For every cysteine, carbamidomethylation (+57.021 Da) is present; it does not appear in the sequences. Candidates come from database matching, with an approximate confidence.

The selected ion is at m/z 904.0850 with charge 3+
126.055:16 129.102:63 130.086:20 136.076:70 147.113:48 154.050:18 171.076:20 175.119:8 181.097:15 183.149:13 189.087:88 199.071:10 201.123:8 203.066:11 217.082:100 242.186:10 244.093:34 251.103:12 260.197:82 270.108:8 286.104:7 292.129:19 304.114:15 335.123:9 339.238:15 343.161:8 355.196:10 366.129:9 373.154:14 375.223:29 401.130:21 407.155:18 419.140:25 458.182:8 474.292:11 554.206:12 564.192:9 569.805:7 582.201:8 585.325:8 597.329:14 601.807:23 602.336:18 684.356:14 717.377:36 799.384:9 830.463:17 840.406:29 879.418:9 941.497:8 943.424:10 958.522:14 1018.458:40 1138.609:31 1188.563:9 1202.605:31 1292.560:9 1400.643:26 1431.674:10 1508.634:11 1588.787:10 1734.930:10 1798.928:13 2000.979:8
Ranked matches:
1. SESDYQDSPIKEEPM[Oxidation]QIDQVDIK | 0.99
Mods: oxidation on M15; Chemical formula: C114H180N28O46S; Calculated monoisotopic mass: 2709.2327 Da; Matched intensity: 74%; Bonds covered: 15 of 22; Taxon: Spodoptera frugiperda; Precursor neutral mass: 2709.233 Da; Order not shown by the fragments: S1-E2, D7-S8, P9-I10, K11-E13, P14-M15, D18-Q19
Peak identities:
129.10  y(1)-H2O
130.09  y(1)-NH3
136.08  immonium Y
147.11  y(1)
189.09  a(2)
199.07  b(2)-H2O
203.07  SD internal
217.08  b(2)
242.19  y(2)-H2O
244.09  QD internal
260.20  y(2)
286.10  b(3)-H2O
292.13  YQ internal
304.11  b(3)
339.24  PIK internal
343.16  DQV internal
366.13  SDY internal
373.15  PM[Oxidation]Q internal
375.22  y(3)
401.13  b(4)-H2O
407.16  DYQ internal
419.14  b(4)
474.29  y(4)
554.21  a(5)
564.19  b(5)-H2O
569.81  y(10)-CH4SO²⁺
582.20  b(5)
585.33  y(5)-NH3
601.81  y(10)²⁺
717.38  y(6)
830.46  y(7)
941.50  y(8)-NH3
958.52  y(8)
1138.61  y(10)-CH4SO
1202.61  y(10)
1508.63  b(13)
1588.79  y(13)
1734.93  y(15)-CH4SO
1798.93  y(15)
2000.98  y(17)

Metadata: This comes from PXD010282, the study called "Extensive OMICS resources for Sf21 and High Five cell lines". Organisms in this study: Spodoptera frugiperda and Trichoplusia ni. Sample details: strain: Sf21; material: cells; extract: tryptic peptides, high pH reversed-phase prefractionated; method: MaxQuant Andromeda peak list, HCD FTMS. Digested with trypsin. Multiply charged fragments may be listed at their singly charged m/z, since the data were charge-deconvoluted.